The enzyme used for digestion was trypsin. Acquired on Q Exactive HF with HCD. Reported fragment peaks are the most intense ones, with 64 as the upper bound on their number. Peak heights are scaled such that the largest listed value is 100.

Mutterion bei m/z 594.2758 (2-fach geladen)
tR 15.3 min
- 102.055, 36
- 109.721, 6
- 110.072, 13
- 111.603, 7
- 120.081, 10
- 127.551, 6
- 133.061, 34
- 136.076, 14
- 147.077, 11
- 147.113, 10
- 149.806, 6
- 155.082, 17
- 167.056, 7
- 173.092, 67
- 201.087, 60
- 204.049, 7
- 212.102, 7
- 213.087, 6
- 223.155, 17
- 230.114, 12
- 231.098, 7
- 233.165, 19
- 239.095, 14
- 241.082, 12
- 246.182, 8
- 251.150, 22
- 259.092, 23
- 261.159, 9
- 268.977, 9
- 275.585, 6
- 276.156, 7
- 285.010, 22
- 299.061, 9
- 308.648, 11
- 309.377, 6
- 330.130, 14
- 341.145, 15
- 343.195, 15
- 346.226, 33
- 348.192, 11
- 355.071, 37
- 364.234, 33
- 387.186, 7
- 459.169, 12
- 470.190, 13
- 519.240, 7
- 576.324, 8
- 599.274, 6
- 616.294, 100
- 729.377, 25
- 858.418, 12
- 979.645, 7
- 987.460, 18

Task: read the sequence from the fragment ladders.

The 2+ precursor at m/z 594.2758 corresponds to a neutral mass of 1186.537 Da.

With water plus a proton (19.018) as the starting point, the y ladder from the C-terminus reads:
y1 147.113: +128.095 = K
y2 276.156: +129.043 = E
y4 519.240: +243.084 = a gap (could be D + Q, or E + N, or G + W, in either order)
y5 616.294: +97.054 = P
y6 729.377: +113.083 = L/I
y7 858.418: +129.041 = E
y8 987.460: +129.042 = E
Last y ion to MH+: 200.08 = a gap (could be A + E, in either order)

From the N-terminus, the b series, with one proton (1.007) as its origin:
b2 201.087: +200.080 = a gap (could be A + E, in either order)
b3 330.130: +129.043 = E
b4 459.169: +129.039 = E

That gives [200.080]EELP[243.084]EK; these steps do not settle the rest. L stands for leucine or isoleucine, which have the same mass.

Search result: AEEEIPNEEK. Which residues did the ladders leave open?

200.080 Da is AE, whose residues add up to 200.080.
243.084 Da is NE, whose residues add up to 243.086.
Total: 1186.535 Da calculated, 1186.537 Da from the precursor.

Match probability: 99%
Fragment annotation: 102.055 (immonium E), 147.113 (y1), 173.092 (a2), 201.087 (b2), 276.156 (y2), 308.648 (y5^2), 330.130 (b3), 341.145 (internal PNE), 387.186 (y3-18), 459.169 (b4), 470.190 (internal PNEE), 519.240 (y4), 599.274 (y5-17), 616.294 (y5), 729.377 (y6), 858.418 (y7), 987.460 (y8)